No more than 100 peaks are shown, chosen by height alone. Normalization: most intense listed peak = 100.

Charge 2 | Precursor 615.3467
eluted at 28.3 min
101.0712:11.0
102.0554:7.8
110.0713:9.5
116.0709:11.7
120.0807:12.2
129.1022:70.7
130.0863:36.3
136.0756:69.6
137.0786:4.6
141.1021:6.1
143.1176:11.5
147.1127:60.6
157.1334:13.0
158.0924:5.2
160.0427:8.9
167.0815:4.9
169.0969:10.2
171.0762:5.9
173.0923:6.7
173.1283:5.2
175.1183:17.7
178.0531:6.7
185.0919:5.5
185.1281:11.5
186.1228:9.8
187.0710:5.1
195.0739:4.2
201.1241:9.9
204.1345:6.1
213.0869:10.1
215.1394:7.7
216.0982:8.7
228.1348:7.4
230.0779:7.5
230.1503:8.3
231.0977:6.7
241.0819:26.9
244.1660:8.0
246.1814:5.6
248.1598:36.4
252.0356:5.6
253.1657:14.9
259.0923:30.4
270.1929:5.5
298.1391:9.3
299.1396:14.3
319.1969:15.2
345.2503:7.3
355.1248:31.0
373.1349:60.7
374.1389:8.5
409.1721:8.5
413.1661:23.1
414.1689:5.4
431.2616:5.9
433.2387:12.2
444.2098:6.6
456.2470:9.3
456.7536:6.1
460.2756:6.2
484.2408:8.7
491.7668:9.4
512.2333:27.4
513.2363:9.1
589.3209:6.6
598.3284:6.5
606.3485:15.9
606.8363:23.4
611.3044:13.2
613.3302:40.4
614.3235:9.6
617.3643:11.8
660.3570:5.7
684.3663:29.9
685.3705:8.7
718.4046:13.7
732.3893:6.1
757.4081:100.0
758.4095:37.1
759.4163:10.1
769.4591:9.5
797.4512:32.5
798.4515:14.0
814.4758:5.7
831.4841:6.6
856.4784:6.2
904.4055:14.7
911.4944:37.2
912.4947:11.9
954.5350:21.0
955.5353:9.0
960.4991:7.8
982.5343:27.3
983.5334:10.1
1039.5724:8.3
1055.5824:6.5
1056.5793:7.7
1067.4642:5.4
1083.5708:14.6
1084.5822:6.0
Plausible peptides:
- LRVEDALNATK: 0.99
Molecular formula: C52H92N16O18; Calculated mass: 1228.6776 Da; Mass error: +1.1 ppm; Matched intensity: 42%; Backbone bonds with an ion: 8 of 10; Measured neutral mass: 1228.679 Da
Fragment matches: 147.1127 is y1, 248.1598 is y2, 319.1969 is y3, 433.2387 is y4, 617.3643 is y6, 732.3893 is y7, 960.4991 is y9, 270.1929 is b2, 613.3302 is b5, 684.3663 is b6, 797.4512 is b7, 911.4944 is b8, 456.2470 is b8++, 982.5343 is b9, 491.7668 is b9++, 1083.5708 is b10, 129.1022 is y1-H2O, 130.0863 is y1-NH3, 230.1503 is y2-H2O, 253.1657 is b2-NH3, 769.4591 is a7, 954.5350 is a9, 1055.5824 is a10, 606.3485 is precursor-H2O++, 606.8363 is precursor-NH3++, 102.0554 is imm E, 685.3705 is b6 M+1, 798.4515 is b7 M+1, 912.4947 is b8 M+1, 955.5353 is a9 M+1, 983.5334 is b9 M+1, 1056.5793 is a10 M+1, 1084.5822 is b10 M+1

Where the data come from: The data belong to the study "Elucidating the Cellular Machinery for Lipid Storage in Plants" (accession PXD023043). Species sampled: Nicotiana benthamiana. Sample details: material: leaf GFP affinity capture eluate; extract: GFP-Trap pull-down, in-gel trypsin digest. For digestion, trypsin was used. Spectrometer: Q Exactive.